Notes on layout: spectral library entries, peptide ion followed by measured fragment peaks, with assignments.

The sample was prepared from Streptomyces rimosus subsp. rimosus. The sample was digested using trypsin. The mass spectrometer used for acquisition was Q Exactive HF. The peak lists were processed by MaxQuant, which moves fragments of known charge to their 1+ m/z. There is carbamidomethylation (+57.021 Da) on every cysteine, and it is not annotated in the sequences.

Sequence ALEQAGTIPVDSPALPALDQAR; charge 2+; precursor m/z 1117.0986
1449.77/100.0 y(14)
2233.11/23.7
1138.63/18.5 y(11)
770.42/14.6 y(7)
1106.57/9.9
653.33/9.2 b(7)-H2O
814.35/8.6
701.26/8.5
766.41/7.2 b(8)-H2O
1562.86/7.2 y(15)
374.22/6.9 y(3)
1126.53/6.4
1253.65/6.1 y(12)
630.23/5.8
929.47/5.8
1418.75/5.6
1213.56/5.5
927.43/5.5
1051.60/5.3 y(10)
1720.93/5.1 y(17)
1697.92/4.5
175.12/4.4 y(1)
998.47/4.1
513.27/4.0 b(5)
1041.61/3.8
1305.67/3.8
442.23/3.7 b(4)
1431.75/3.4
1696.93/3.4
2215.11/3.4
1052.59/3.2
970.58/3.0
671.34/2.9 b(7)
1000.50/2.8
1649.81/2.7
185.13/2.5 b(2)
1791.96/2.5 y(18)
525.27/2.4 int(PALDQ)
786.36/2.3
1216.62/2.3
Certainty: very high, 99%

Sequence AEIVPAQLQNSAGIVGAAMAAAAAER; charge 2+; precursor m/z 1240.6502
989.48/100.0 y(11)
1088.55/87.2 y(12)
1258.66/81.1 y(14)
314.17/80.6 b(3)
1530.77/80.5 y(17)
1658.83/80.4 y(18)
2068.08/69.1
1771.92/66.5 y(19)
2068.06/56.4 y(22)
297.16/56.0 int(PAQ)
1416.73/55.8 y(16)
1329.70/51.3 y(15)
201.09/41.7 b(2)
861.43/26.2 y(9)
1641.80/26.0 y(18)-NH3
2051.04/23.9 y(22)-NH3
790.39/23.4 y(8)
538.30/22.9 int(PAQLQ)
659.35/22.8 y(7)
410.24/22.6 int(PAQL)
1201.64/21.1 y(13)
517.27/18.5 y(5)
588.31/17.9 y(6)
1899.98/17.6 y(20)
652.34/16.7 int(PAQLQN)
446.24/16.2 y(4)
932.46/16.2 y(10)
2479.28/14.9
1079.59/14.6
413.24/14.5 b(4)
175.12/13.5 y(1)
980.52/13.1
1971.02/12.9 y(21)
375.20/12.0 y(3)
739.37/11.8
610.32/11.4
286.18/10.9 a(3)
2167.13/10.7 y(23)
810.41/10.3
1062.56/9.6
Certainty: very high, 99%